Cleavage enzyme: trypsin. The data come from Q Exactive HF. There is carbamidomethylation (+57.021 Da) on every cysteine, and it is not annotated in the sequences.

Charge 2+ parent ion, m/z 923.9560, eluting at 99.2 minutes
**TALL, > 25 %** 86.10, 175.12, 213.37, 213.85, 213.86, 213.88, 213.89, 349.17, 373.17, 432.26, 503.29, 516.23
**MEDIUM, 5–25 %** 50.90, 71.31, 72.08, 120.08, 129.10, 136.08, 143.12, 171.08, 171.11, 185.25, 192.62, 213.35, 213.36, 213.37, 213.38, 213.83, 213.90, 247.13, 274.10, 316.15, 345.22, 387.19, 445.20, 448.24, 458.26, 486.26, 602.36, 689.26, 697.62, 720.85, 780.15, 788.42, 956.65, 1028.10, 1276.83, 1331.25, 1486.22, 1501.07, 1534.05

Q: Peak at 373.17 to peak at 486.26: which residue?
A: Gap: 113.09 | Match: leucine or isoleucine (L/I) | Residue mass: 113.08

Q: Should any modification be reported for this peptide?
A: No modifications to list.

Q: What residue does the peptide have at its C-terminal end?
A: Arginine, R.

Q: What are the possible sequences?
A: VASDLSEDELADVASAVR
Estimated confidence: near certain, 99%

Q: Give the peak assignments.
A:
72.08: immonium V
86.10: immonium L/I
143.12: a_2
171.11: b_2
175.12: y_1
274.10: internal ASD
316.15: internal SDL
345.22: y_3
373.17: b_4
387.19: internal ASDL
432.26: y_4
445.20: internal DLSE
458.26: a_5
486.26: b_5
503.29: y_5
602.36: y_6
788.42: y_8

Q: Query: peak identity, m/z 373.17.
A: The ion b_4 accounts for m/z 373.17: the first 4 residues (VASD), charge 1+.

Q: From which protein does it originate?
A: Dihydroorotate dehydrogenase (quinone), mitochondrial (CNAG_02794, J9VIA6), residues 240 to 257.